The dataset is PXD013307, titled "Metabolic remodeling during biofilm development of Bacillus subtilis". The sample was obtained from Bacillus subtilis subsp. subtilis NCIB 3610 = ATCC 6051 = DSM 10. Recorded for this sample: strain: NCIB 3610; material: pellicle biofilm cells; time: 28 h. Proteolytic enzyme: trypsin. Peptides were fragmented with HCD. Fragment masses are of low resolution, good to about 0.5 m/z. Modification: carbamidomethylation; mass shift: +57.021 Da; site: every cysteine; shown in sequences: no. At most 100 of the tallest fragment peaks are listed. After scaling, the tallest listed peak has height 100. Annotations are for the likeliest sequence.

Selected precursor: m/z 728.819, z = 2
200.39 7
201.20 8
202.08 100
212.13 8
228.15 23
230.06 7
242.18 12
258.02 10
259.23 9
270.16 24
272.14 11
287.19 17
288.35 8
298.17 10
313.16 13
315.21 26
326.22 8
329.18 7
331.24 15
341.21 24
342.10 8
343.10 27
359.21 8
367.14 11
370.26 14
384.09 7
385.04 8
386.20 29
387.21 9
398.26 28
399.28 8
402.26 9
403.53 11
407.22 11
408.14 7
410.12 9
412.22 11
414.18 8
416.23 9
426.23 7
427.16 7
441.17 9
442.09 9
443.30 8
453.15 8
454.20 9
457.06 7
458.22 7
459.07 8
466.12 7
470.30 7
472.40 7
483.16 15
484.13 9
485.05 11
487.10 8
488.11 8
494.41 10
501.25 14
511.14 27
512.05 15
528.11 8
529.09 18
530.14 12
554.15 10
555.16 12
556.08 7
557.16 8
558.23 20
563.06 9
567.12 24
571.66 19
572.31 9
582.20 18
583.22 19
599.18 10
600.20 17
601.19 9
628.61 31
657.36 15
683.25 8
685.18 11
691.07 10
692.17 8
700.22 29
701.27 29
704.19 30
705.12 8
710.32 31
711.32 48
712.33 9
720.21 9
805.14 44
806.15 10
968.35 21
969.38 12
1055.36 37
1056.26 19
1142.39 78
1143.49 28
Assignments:
| m/z | ion |
|---|---|
| 407.22 | y3 +MTR |
| 567.12 | y4 +C |
| 704.19 | y5 +H |
| 805.14 | y6 +T |
| 968.35 | y7 +Y |
| 1055.36 | y8 +S |
| 528.11 | y8²⁺ |
| 1142.39 | y9 +S |
| 571.66 | y9²⁺ |
| 628.61 | y10²⁺ +I |
| 685.18 | y11²⁺ +N |
| 202.08 | b2 +SN |
| 315.21 | b3 +I |
| 402.26 | b4 +S |
| 384.09 | b4-H2O |
| 385.04 | b4-NH3 |
| 287.19 | a3 |
| 705.12 | y5 M+1 |
| 806.15 | y6 M+1 |
| 969.38 | y7 M+1 |
| 1056.26 | y8 M+1 |
| 1143.49 | y9 M+1 |
First choice: SNISSYTHCMTR (prob. 99%)
Modifications: only the fixed ones
Elemental formula: C58H93N19O21S2
Calculated mass: 1455.6235 Da
Intensity explained: 36%
Taxon: Bacillus subtilis
Order taken from the database: M10-R12